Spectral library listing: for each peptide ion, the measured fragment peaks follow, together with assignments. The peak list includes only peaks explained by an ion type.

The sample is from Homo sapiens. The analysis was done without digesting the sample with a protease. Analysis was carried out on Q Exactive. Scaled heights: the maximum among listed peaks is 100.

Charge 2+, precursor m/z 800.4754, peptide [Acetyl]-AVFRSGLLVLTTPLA
  300.192,100 (y3)
  985.583,90 (b9)
  1300.759,87 (b12)
  886.513,53 (b8)
  1272.772,43 (a12)
  211.144,42 (internal-PL)
  1098.667,41 (b10)
  183.149,32 (internal-PL-CO)
  1282.754,28 (b12-H2O)
  120.081,19 (immonium F)
  773.435,17 (b7)
  401.239,16 (y4)
  1199.722,13 (b11)
  1070.671,12 (a10)
  203.139,9 (y2)
  185.092,8 (internal-TT-H2O)
  858.521,5 (a8)
  199.108,3 (internal-TP)
  383.231,3 (y4-H2O)
  171.113,3 (internal-GL)
  516.293,3 (b4)
  312.192,3 (internal-TPL)
  203.103,3 (internal-TT)
  660.346,2 (b6)
  756.399,2 (b7-NH3)
  615.370,2 (y6)
  213.124,2 (b2)
Confidence: high, 99%

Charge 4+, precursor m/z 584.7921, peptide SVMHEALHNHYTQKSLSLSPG
  173.092,100 (y2)
  230.113,42 (internal-TQ)
  110.071,20 (immonium H)
  2146.047,16 (b19-H2O)
  173.128,12 (internal-SL-CO)
  159.112,12 (a2)
  1548.694,11 (b13)
  319.139,10 (b6-H2O^2)
  2164.055,9 (b19)
  1319.583,8 (b11)
  1763.828,8 (b15)
  201.123,7 (internal-SL)
  1156.527,7 (b10)
  1128.537,7 (a10)
  187.107,7 (b2)
  260.124,6 (y3)
  1530.682,5 (b13-H2O)
  136.075,5 (immonium Y)
  1676.794,5 (b14)
  1746.810,5 (b15-NH3)
  1019.462,4 (b9)
  104.053,4 (immonium M)
  905.426,4 (b8)
  1745.826,4 (b15-H2O)
  768.370,4 (b7)
  455.205,4 (b4)
  655.289,3 (b6)
Confidence: high, 99%

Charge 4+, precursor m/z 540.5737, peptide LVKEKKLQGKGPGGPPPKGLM
  1947.110,100 (y19)
  1517.899,41 (b15)
  185.165,39 (a2)
  642.365,27 (y6)
  739.410,16 (y7)
  2010.211,15 (b20)
  2046.172,14 (y20)
  1420.851,14 (b14)
  1433.788,12 (y15)
  1840.109,11 (b18)
  150.058,11 (y1)
  102.055,9 (immonium E)
  226.155,8 (internal-PK)
  545.308,7 (y5)
  633.050,7 (b19^3)
  213.160,7 (b2)
  143.118,6 (internal-GL-CO)
  127.087,6 (internal-GP-CO)
  104.053,6 (immonium M)
  670.748,4 (b20^3)
  155.082,4 (internal-GP)
  474.293,4 (b14^3)
  323.208,4 (internal-PPK)
  596.834,4 (y13^2)
  171.113,4 (internal-GL)
  436.279,4 (b12^3)
  588.312,4 (y13-NH3^2)
  649.709,4 (y19^3)
  186.124,4 (internal-GK)
  845.480,3 (y17^2)
Confidence: high, 99%

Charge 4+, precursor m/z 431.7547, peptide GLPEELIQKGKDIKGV
  1553.886,100 (y14)
  143.118,32 (a2)
  1456.836,12 (y13)
  469.228,11 (internal-LPEE)
  1327.790,10 (y12)
  955.550,10 (y9-NH3)
  356.144,8 (internal-PEE)
  171.112,7 (b2)
  716.429,7 (y7)
  1536.869,7 (y14-NH3)
  844.519,7 (y8)
  227.102,7 (internal-PE)
  199.107,7 (internal-PE-CO)
  1438.824,6 (y13-H2O)
  1085.660,6 (y10)
  972.588,4 (y9)
  1198.751,4 (y11)
  1535.866,4 (y14-H2O)
  303.202,4 (y3)
  175.107,3 (y2)
  477.791,3 (y9-H2O^2)
  416.286,3 (y4)
  1309.776,3 (y12-H2O)
  582.312,3 (internal-PEELI)
  242.185,2 (internal-IK)
  372.175,2 (internal-EEL)
  414.235,2 (internal-GKDI)
  531.314,2 (y5)
  101.069,1 (immonium Q)
  259.092,1 (internal-EE)
  118.086,1 (y1)
Confidence: high, 99%